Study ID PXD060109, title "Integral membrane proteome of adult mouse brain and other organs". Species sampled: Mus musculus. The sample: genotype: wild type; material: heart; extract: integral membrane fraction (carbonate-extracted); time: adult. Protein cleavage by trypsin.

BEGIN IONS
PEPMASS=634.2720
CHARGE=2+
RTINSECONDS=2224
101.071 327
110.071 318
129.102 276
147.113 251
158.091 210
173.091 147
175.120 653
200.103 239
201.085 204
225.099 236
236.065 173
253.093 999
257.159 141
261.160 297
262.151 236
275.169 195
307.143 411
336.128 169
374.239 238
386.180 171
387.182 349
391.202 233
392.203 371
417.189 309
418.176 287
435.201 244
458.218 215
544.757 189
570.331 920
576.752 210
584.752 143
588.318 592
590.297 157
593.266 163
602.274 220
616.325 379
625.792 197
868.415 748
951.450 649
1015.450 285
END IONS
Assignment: DHM(ox)GSFVSESR, very strong
PTMs: oxidation on M3
Formula: C51H78N16O20S
Monoisotopic mass: 1266.5299 Da
Bonds covered: 4 of 10
Organism: Mus musculus
Order taken from the database: D1-H2, G4-E9
Annotation: 175.120 -> y1, 262.151 -> y2, 868.415 -> y8, 1015.450 -> y9, 253.093 -> b2, 158.091 -> y1-NH3, 951.450 -> y9-CH4SO, 336.128 -> b3-CH4SO, 225.099 -> a2, 602.274 -> precursor-CH4SO^2+, 110.071 -> imm. H